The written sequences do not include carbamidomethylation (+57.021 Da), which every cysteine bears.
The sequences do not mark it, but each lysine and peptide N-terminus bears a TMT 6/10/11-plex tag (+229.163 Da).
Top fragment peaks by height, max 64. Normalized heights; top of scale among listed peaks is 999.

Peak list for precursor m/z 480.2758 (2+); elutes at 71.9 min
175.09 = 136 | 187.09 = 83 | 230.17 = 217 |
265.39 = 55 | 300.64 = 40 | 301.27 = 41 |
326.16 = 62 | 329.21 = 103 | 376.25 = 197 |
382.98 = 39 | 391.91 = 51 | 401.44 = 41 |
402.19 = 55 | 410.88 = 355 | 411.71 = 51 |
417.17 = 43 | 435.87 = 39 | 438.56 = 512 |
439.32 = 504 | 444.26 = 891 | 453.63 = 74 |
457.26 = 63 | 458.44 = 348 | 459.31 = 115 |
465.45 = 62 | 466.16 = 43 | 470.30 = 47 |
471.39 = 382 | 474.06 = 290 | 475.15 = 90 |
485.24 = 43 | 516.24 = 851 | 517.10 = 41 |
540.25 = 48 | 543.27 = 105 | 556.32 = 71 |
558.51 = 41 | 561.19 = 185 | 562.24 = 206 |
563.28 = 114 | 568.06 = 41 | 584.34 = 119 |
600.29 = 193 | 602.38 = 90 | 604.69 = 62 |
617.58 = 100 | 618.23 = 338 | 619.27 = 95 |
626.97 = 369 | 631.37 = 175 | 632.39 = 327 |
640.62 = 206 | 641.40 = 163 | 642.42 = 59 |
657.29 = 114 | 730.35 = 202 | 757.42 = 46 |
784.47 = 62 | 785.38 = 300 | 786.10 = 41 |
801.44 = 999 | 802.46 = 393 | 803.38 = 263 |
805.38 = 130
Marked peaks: 175.09 y(1) +R, 417.17 y(4) +GGQ, 516.24 y(5) +V, 631.37 y(6) +D, 329.21 b(1) +V, 444.26 b(2) +D, 543.27 b(3) +V, 600.29 b(4) +G, 657.29 b(5) +G, 785.38 b(6) +Q, 301.27 a(1), 757.42 a(6), 471.39 precursor-H2O^2+, 517.10 y(5) iso1
First choice: VDVGGQR [0.99]
Bond coverage: 6 of 6
Precursor neutral mass: 958.537 Da

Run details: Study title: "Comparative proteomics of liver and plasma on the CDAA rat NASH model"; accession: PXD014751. Organism(s): Rattus norvegicus. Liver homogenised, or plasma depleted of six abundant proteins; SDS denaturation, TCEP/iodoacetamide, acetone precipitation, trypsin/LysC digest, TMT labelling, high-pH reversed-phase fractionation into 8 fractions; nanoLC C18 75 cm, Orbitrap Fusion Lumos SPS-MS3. Recorded for this sample: strain: Han Wistar (RjHan:WI); time: 12 weeks on diet; diet: CDAA and CSAA animals mixed in one TMT plex. Enzyme used for proteolysis: trypsin. Run on Orbitrap Fusion Lumos, fragmented with CID. Expect fragment mass errors of up to 0.5 m/z.